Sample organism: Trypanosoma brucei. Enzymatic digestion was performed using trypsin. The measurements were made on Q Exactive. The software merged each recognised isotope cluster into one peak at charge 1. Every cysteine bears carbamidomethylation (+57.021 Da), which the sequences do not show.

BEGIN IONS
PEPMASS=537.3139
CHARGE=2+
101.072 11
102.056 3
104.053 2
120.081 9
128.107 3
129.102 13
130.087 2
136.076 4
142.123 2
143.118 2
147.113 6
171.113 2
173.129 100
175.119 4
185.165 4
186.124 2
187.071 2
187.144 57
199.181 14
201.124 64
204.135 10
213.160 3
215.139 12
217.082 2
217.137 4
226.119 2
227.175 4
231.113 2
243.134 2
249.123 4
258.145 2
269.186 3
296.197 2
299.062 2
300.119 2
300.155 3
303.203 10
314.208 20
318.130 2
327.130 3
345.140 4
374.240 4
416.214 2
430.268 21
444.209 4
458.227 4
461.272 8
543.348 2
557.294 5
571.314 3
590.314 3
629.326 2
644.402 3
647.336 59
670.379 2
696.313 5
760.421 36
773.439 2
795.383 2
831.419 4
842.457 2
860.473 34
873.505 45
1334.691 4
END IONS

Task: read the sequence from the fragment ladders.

Precursor record: m/z 537.3139 | charge 2+ | neutral mass 1072.613 Da.

y ladder (C-terminus first), start = water + proton (19.018):
y1 147.113: +128.095 = K
y2 204.135: +57.022 = G
y3 303.203: +99.068 = V
y4 374.240: +71.037 = A
y5 461.272: +87.032 = S
y6 590.314: +129.042 = E
y7 647.336: +57.022 = G
y8 760.421: +113.085 = L/I
y9 873.505: +113.084 = L/I
From the last y ion to the whole peptide (MH+): 200.12 = a gap consistent with L/I + S, or T + V

b series read N-terminus first; origin at a proton (1.007):
b2 201.124: +200.117 = a gap consistent with L/I + S, or T + V
b3 314.208: +113.084 = L/I

These steps get as far as {200.117}LLGESAVGK, leaving the gaps open. L stands for leucine or isoleucine, which have the same mass.

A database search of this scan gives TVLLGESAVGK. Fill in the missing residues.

- TV: calculated 200.116, observed 200.117
Total: 1072.613 Da calculated, 1072.613 Da from the precursor.

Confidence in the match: very strong
Peak identities: a2 = 173.13, b2 = 201.12, y7 = 647.34, y9 = 873.51, y8 = 760.42, b3 = 314.21, int(LL-CO) = 199.18, y1-H2O = 129.10, y2 = 204.14, y3 = 303.20, y5 = 461.27, y1 = 147.11, y4 = 374.24, int(GESA) = 345.14, int(LL) = 227.18, int(VL-CO) = 185.17, y6 = 590.31, imm E = 102.06, int(VL) = 213.16, int(LGE) = 300.16, int(LG-CO) = 143.12, y1-NH3 = 130.09, int(ES) = 217.08, b3-H2O = 296.20, int(SAV) = 258.15, y2-H2O = 186.12, int(GE) = 187.07, y7-H2O = 629.33, int(LG) = 171.11